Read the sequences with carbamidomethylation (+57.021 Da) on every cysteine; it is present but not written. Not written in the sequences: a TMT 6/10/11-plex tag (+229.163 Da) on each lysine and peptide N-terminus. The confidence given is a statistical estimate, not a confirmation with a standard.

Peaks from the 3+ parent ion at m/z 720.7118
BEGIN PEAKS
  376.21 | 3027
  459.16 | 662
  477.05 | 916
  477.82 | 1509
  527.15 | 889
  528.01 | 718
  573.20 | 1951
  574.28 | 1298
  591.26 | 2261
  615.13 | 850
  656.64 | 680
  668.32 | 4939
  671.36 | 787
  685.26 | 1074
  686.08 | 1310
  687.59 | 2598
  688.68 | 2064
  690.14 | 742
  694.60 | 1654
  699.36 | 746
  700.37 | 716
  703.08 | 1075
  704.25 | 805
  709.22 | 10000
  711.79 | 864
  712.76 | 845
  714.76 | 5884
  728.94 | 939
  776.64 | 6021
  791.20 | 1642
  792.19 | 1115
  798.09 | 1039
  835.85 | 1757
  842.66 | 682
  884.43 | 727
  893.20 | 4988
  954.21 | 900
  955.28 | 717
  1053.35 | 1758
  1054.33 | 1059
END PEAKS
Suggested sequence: DDFIAYVSNDSLNTK, 99%
Modifications: only the fixed ones
Share of listed intensity explained: 39%
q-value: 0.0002
Peak identities: y1 = 376.21 | y2-H2O = 459.16 | y2 = 477.05 | b7++ = 527.15 | y3-H2O = 573.20 | y3 = 591.26 | y10++ or b10++ = 685.26 | y11-H2O++ = 711.79 | p-H2O+++ = 714.76 | b11++ = 728.94 | b5 or y5 = 791.20 | b14++ = 893.20 | b6 = 954.21 | b7 = 1053.35 | b7 M+1 = 1054.33

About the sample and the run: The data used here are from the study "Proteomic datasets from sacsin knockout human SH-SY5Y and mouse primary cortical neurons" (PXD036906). The sample under study is from Mus musculus. The protein sample was treated with trypsin for digestion. Which fragmentation method? CID. Fragment masses are of low resolution, good to about 0.5 m/z.